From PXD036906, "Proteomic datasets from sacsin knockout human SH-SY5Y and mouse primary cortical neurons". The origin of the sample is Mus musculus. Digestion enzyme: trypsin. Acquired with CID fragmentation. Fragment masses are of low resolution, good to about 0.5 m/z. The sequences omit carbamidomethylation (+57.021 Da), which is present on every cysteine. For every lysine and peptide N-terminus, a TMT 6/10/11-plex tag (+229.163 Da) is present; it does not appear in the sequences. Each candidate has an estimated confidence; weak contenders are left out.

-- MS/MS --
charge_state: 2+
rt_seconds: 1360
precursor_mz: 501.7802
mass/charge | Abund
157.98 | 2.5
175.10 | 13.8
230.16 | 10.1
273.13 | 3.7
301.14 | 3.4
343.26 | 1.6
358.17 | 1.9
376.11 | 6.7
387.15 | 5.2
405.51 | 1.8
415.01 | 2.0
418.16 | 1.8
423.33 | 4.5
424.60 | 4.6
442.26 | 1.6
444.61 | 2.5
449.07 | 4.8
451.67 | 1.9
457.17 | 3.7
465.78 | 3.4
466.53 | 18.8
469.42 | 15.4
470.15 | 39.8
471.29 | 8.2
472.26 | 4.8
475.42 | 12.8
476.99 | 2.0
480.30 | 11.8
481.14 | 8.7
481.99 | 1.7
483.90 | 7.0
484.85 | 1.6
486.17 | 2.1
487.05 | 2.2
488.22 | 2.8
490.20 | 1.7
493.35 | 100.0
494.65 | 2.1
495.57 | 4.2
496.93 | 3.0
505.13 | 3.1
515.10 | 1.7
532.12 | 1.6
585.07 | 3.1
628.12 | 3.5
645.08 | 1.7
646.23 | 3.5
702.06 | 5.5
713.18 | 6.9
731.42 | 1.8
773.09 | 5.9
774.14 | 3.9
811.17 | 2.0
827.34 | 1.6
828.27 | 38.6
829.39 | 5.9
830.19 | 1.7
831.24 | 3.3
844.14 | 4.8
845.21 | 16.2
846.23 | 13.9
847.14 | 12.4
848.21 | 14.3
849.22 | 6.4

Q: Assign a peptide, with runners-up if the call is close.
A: AGLNGADR
Match confidence: secure

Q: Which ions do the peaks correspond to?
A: 175.10 (y1) | 702.06 (y7) | 301.14 (b1) | 585.07 (b4) | 713.18 (b6) | 828.27 (b7) | 157.98 (y1-NH3) | 628.12 (y6-NH3) | 829.39 (b7 isotope)

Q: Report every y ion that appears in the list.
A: y1 and y7.